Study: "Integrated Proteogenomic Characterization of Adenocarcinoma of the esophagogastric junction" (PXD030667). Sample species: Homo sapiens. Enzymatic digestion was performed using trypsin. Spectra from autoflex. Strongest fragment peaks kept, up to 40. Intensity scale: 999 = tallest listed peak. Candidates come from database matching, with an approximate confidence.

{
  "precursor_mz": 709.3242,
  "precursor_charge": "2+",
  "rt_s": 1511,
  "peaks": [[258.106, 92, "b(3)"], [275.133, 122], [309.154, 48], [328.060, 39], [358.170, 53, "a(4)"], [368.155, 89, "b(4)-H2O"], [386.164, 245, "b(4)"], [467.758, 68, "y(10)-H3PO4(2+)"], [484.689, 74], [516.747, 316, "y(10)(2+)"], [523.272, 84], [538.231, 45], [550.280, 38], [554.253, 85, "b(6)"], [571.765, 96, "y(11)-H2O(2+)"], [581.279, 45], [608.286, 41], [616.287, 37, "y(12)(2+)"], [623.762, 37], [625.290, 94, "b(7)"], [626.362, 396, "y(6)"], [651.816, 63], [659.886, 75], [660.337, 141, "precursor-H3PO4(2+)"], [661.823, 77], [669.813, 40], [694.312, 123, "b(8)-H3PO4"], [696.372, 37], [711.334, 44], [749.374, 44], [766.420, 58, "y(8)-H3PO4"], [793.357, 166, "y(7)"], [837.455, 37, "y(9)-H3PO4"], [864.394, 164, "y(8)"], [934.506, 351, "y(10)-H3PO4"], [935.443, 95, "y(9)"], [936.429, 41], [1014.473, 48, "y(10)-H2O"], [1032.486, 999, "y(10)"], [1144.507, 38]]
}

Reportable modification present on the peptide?
Yes: phosphorylation on S8.

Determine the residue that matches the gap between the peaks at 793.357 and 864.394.
The distance between the peaks is 71.037, which fits the residue mass of alanine (A), 71.037.

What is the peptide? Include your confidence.
GEAQPAAS[Phospho]PGPSLR
How sure: 99%

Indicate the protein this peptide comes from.
SH3 and multiple ankyrin repeat domains protein 3 (SHANK3, Q9BYB0), residues 456 to 469.

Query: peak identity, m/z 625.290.
At m/z 625.290 the ion is b(7), which denotes the first 7 residues (GEAQPAA), charge 1+.